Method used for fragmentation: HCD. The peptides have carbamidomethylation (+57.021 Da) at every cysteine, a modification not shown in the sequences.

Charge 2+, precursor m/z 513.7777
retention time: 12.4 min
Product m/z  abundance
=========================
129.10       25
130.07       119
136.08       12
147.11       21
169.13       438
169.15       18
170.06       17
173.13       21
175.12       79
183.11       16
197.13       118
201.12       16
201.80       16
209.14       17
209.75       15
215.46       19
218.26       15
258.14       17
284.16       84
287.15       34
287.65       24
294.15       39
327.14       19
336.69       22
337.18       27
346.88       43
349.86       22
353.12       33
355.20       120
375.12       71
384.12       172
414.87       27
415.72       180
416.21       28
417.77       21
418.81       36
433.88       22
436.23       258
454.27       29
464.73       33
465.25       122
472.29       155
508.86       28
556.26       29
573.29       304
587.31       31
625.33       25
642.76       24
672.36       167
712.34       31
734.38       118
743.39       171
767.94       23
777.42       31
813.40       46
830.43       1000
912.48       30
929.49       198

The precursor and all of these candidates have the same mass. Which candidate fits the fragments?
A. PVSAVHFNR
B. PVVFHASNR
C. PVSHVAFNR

Option A, PVSAVHFNR. Matches (b and y ions) = 15 for A, 6 for B and 9 for C.

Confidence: very strong
Peak labels: 169.13 is a2+ | 175.12 is y1+ | 197.13 is b2+ | 258.14 is int. VSA | 284.16 is b3+ | 287.15 is y4++ | 336.69 is y5++ | 337.18 is b4-H2O+ | 355.20 is b4+ | 415.72 is y7++ | 436.23 is y3+ | 454.27 is b5+ | 465.25 is y8++ | 556.26 is y4-NH3+ | 573.29 is y4+ | 672.36 is y5+ | 743.39 is y6+ | 813.40 is y7-NH3+ | 830.43 is y7+ | 912.48 is y8-NH3+ | 929.49 is y8+
Probable second peptide in the scan: VGHFDPVTR [z=2] - 294.15 is b3+ | 472.29 is y4+ | 587.31 is y5+ | 734.38 is y6+